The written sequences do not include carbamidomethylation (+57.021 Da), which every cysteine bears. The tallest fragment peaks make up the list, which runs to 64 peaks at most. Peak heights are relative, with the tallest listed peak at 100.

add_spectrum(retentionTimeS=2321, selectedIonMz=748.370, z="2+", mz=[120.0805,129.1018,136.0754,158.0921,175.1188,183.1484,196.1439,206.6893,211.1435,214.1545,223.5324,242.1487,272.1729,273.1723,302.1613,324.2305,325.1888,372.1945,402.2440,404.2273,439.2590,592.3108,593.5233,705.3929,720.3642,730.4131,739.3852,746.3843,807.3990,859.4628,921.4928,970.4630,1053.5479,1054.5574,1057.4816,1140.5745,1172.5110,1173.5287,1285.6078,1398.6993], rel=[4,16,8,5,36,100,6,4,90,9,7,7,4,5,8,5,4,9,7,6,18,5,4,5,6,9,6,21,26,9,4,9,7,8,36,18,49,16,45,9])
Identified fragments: 136.0754 is immonium Y, 158.0921 is y1-NH3+, 175.1188 is y1+, 183.1484 is a2+, 211.1435 is b2+, 324.2305 is b3+, 404.2273 is y4+, 439.2590 is b4+, 592.3108 is y6+, 720.3642 is y7+, 807.3990 is y8+, 970.4630 is y9+, 1057.4816 is y10+, 1172.5110 is y11+, 1285.6078 is y12+, 1398.6993 is y13+
Rank 1: PLIDSYSQTSGTAR
Probability correct: 99%
Monoisotopic mass: 1494.7314 Da | Share of listed intensity explained: 70% | Cleavages seen: 10 of 13 | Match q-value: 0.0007 | Source protein: Histone-lysine N-methyltransferase 2C (Kmt2c, Q8BRH4) | Location: 2133-2146 | Species: Mus musculus | Measured neutral mass: 1494.725 Da | Order not shown by the fragments: T9-S10, G11-A13

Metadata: Sample origin: Mus musculus. Recorded for this sample: material: male germ cells; fraction: fraction 3. Proteins were cut into peptides with trypsin. Spectra from Q Exactive HF, fragmentation method HCD.